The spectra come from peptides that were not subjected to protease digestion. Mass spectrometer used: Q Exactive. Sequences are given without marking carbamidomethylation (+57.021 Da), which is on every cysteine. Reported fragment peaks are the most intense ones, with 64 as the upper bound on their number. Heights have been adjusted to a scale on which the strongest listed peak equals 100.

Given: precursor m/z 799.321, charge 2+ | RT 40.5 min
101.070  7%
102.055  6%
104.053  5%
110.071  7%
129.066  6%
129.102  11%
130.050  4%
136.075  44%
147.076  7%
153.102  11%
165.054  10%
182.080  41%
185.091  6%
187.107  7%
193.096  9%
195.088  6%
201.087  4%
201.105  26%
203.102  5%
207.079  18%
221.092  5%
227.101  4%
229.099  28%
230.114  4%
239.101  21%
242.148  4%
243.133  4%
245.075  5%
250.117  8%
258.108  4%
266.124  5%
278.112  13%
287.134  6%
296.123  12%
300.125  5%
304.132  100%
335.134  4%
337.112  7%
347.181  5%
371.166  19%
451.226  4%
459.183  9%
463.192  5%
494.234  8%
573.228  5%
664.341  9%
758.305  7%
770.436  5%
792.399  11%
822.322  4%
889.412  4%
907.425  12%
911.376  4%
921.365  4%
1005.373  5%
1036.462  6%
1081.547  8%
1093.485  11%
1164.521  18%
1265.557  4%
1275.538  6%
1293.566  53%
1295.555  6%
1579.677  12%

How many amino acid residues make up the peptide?
15 residues in total.

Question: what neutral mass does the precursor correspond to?
1596.627 Da [(m/z − 1.00728) × 2].

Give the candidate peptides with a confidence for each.
GQTTDSSYGQNYGGY (99%)

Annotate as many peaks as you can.
imm Q (101.070); imm Y (136.075); y1 (182.080); y2-H2O (221.092); y2 (239.101); y3-H2O (278.112); b3 (287.134); y3 (296.123); internal-NYG (335.134); y4 (459.183); internal-YGQN (463.192); y5 (573.228); y7 (758.305); b8-H2O (822.322); y8 (921.365)
Probable co-eluting peptide: HVQEGLQDEGAEPMG, charge 2, m/z 798.85; its peaks: y2 (207.079); y3 (304.132); b4 (494.234); b6 (664.341); b7 (792.399); b8 (907.425); b9 (1036.462); b10 (1093.485); b11 (1164.521); b12 (1293.566)